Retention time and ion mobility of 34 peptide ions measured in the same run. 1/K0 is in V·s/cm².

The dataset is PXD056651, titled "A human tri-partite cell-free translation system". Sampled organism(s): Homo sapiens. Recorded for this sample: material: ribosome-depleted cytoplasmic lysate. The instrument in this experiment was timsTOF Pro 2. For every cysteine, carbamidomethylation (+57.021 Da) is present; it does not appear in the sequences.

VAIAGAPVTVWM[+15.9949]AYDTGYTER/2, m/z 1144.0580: 86.4 min, 1/K0 1.300
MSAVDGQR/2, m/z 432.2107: 11.9 min, 1/K0 0.793
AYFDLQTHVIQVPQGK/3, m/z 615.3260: 73.3 min, 1/K0 0.811
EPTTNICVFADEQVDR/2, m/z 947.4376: 69.6 min, 1/K0 1.113
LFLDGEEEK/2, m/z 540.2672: 48.2 min, 1/K0 0.909
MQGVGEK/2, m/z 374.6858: 10.5 min, 1/K0 0.706
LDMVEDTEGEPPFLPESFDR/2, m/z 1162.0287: 97.3 min, 1/K0 1.217
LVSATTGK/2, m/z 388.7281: 12.3 min, 1/K0 0.735
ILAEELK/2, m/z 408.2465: 34.1 min, 1/K0 0.751
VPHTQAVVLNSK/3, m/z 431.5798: 27.0 min, 1/K0 0.723
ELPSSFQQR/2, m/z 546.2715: 36.0 min, 1/K0 0.851
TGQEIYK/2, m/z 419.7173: 15.3 min, 1/K0 0.727
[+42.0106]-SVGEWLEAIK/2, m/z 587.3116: 68.3 min, 1/K0 0.882
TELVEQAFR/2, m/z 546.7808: 52.1 min, 1/K0 0.863
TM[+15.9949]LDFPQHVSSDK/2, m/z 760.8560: 41.6 min, 1/K0 0.992
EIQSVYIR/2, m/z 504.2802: 43.6 min, 1/K0 0.843
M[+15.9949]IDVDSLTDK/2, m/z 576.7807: 50.2 min, 1/K0 0.876
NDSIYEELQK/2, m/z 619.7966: 49.2 min, 1/K0 0.900
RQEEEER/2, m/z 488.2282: 1.1 min, 1/K0 0.805
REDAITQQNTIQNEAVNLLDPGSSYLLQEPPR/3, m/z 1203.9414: 99.3 min, 1/K0 1.118
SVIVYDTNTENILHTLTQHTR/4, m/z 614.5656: 82.2 min, 1/K0 0.855
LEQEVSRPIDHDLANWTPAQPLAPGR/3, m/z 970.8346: 72.3 min, 1/K0 1.019
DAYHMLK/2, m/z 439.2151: 27.0 min, 1/K0 0.777
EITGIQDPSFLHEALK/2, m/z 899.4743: 77.4 min, 1/K0 1.120
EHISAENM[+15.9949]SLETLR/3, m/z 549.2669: 40.2 min, 1/K0 0.821
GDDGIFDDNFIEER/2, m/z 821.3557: 81.2 min, 1/K0 1.043
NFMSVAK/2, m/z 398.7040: 35.2 min, 1/K0 0.741
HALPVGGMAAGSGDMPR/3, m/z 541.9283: 48.1 min, 1/K0 0.883
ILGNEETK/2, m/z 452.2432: 16.4 min, 1/K0 0.793
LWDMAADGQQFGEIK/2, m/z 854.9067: 79.7 min, 1/K0 1.070
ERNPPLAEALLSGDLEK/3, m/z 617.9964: 80.3 min, 1/K0 0.822
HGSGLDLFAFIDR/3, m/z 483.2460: 99.3 min, 1/K0 0.805
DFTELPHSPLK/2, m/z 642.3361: 60.5 min, 1/K0 0.966
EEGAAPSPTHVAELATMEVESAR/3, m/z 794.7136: 79.0 min, 1/K0 1.011